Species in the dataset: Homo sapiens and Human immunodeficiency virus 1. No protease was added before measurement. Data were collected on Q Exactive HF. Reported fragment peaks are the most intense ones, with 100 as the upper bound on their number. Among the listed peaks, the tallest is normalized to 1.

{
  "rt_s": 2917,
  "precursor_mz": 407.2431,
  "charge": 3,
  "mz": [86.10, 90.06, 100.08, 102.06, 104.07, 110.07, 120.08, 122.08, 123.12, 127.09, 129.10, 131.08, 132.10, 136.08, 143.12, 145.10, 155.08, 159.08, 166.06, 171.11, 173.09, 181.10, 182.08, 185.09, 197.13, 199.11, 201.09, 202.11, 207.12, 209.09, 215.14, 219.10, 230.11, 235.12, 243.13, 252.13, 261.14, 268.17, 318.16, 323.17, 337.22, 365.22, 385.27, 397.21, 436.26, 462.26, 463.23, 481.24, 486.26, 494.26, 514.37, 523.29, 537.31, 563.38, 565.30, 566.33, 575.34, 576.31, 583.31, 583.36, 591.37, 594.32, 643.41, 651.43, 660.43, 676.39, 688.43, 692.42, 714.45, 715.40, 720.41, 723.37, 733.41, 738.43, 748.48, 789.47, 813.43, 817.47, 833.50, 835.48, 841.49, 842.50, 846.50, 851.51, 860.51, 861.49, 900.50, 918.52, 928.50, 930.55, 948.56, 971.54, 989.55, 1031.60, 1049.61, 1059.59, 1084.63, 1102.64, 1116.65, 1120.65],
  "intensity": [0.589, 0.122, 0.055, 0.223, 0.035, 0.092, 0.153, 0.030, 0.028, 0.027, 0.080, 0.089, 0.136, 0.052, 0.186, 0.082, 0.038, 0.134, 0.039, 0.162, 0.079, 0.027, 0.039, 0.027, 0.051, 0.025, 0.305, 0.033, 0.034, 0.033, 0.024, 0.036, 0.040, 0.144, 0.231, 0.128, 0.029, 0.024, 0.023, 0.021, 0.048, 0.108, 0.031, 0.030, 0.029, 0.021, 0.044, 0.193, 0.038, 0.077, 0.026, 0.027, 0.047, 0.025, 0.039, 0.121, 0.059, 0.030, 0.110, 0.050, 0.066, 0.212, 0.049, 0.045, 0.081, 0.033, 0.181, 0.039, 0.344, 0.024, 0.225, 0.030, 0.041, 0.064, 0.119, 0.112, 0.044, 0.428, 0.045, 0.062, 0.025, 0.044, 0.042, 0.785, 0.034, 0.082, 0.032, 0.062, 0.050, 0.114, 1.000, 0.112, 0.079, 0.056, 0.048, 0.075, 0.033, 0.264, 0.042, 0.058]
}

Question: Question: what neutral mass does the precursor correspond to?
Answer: 1218.707 Da; that is (m/z − 1.00728) times 3.

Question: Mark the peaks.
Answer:
m/z 132.10: y(1)
m/z 261.14: y(2)
m/z 643.41: y(5)
m/z 714.45: y(6)
m/z 851.51: y(7)
m/z 948.56: y(8)
m/z 1049.61: y(9)
m/z 1120.65: y(10)
m/z 171.11: b(2)
m/z 733.41: b(7)
m/z 846.50: b(8)
m/z 243.13: y(2)-H2O
m/z 833.50: y(7)-H2O
m/z 930.55: y(8)-H2O
m/z 1031.60: y(9)-H2O
m/z 1102.64: y(10)-H2O
m/z 715.40: b(7)-H2O
m/z 143.12: a(2)
m/z 145.10: int(AT-CO)
m/z 155.08: int(AT-H2O)
m/z 173.09: int(AT)
m/z 181.10: int(TP-H2O)
m/z 199.11: int(TP)
m/z 207.12: int(PH-CO)
m/z 235.12: int(PH)
m/z 462.26: int(PHAR)
m/z 575.34: int(PHARI)
m/z 688.43: int(PHARII)
m/z 86.10: imm(L/I)
m/z 102.06: imm(E)
m/z 110.07: imm(H)

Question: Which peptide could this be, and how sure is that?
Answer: {"VATPHARIIEL": 0.99}

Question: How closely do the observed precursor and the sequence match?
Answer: m/z calculated: 407.2434. Resulting error: -0.8 ppm.

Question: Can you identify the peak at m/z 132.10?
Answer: It is y(1) at m/z 132.10: the last residue (L), charge 1+.

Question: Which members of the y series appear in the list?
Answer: y1, y2, y5, y6, y7, y8, y9 and y10.

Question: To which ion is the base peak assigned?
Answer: m/z 948.56 = y(8); the last 8 residues (PHARIIEL), charge 1+.